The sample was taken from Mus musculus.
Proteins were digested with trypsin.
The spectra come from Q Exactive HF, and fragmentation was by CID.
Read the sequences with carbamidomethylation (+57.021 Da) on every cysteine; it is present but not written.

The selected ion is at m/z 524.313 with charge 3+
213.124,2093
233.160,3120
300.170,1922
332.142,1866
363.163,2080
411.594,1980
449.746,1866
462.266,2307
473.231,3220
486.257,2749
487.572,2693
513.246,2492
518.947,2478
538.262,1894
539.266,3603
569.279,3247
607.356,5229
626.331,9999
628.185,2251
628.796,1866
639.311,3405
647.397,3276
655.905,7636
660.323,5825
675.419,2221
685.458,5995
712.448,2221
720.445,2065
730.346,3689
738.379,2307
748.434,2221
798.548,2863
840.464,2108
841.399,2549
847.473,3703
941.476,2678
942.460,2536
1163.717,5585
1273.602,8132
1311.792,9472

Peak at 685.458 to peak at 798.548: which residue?
Observed difference: 113.090. Matching residue: leucine or isoleucine (L/I). Residue mass: 113.084.

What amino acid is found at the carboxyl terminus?
Lysine (K)

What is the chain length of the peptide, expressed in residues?
Peptide length = 13 residues.

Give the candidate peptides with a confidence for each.
FLFDHLLTLKPVK
Estimated probability: 0.99

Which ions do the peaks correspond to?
[(685.458, "y6"), (798.548, "y7"), (1163.717, "y10"), (655.905, "y11 2+"), (712.448, "y12 2+"), (660.323, "b5"), (647.397, "y11-NH3 2+"), (513.246, "int LFDH")]

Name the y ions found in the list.
y6, y7, y10, y11 and y12.